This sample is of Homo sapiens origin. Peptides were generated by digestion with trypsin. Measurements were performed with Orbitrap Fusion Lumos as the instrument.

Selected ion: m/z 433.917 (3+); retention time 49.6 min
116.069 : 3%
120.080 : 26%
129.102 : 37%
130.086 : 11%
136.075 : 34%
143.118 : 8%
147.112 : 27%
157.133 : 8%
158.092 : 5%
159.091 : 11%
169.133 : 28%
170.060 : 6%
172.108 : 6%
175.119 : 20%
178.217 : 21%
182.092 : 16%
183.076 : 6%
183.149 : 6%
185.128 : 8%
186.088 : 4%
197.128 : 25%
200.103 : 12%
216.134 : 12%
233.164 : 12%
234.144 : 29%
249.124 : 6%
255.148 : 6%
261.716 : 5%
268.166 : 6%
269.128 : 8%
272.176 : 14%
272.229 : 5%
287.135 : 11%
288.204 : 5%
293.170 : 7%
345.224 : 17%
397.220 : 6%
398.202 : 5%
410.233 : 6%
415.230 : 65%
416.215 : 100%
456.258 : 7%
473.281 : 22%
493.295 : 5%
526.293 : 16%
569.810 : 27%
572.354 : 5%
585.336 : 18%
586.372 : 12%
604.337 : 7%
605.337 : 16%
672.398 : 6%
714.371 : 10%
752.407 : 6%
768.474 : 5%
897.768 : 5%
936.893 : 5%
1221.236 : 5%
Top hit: KNALASEIQGLR
ID confidence: almost certain
Formula: C55H98N18O18
Backbone bonds with an ion: 6 of 11
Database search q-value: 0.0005
Observed mass: 1298.729 Da
Peak labels:
175.119  y1 +R
288.204  y2 +L
345.224  y3 +G
473.281  y4 +Q
586.372  y5 +I
585.336  b6
293.170  b6 2+
714.371  b7 +E
158.092  y1-NH3
456.258  y4-NH3
410.233  b4-NH3